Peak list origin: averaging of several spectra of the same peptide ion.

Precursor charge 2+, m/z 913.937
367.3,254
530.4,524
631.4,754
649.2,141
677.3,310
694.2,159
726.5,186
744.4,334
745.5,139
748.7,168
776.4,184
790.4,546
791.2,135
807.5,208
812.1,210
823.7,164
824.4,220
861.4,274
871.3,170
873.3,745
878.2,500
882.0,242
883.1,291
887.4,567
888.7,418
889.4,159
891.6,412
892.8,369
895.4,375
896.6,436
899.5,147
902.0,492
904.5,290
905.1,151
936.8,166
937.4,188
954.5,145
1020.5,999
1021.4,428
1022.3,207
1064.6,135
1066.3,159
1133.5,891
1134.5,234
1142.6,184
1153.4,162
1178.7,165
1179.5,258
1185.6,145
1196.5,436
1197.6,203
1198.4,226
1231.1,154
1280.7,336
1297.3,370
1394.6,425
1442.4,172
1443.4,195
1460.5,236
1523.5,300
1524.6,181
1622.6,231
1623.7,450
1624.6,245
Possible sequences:
1. GM(ox)VENFIFEITYYGK: firm
PTMs: oxidation on M2 | Elemental formula: C86H123N17O25S | Backbone bonds with an ion: 12 of 14 | Protein: Cytosolic neutral trehalase (ntp1, O42893) | Species: Schizosaccharomyces pombe | Order not shown by the fragments: G1-M2, G14-K15
Annotation: 367.3 y3 | 530.4 y4 | 631.4 y5 | 744.4 y6 | 873.3 y7 | 1020.5 y8 | 1133.5 y9 | 1280.7 y10 | 1394.6 y11 | 1523.5 y12 | 1622.6 y13 | 812.1 y13++ | 694.2 b6 | 807.5 b7 | 954.5 b8 | 1196.5 b10 | 1460.5 b12 | 1623.7 b13 | 677.3 b6-NH3 | 937.4 b8-NH3 | 1066.3 b9-NH3 | 1179.5 b10-NH3 | 905.1 precursor-H2O++ | 745.5 y6 iso1 | 1021.4 y8 iso1 | 1134.5 y9 iso1 | 1197.6 b10 iso1 | 1524.6 y12 iso1 | 1624.6 b13 iso1

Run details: Taxon: Schizosaccharomyces pombe. Ion dissociation was performed by CID. Fragment m/z values are accurate only to about 0.5.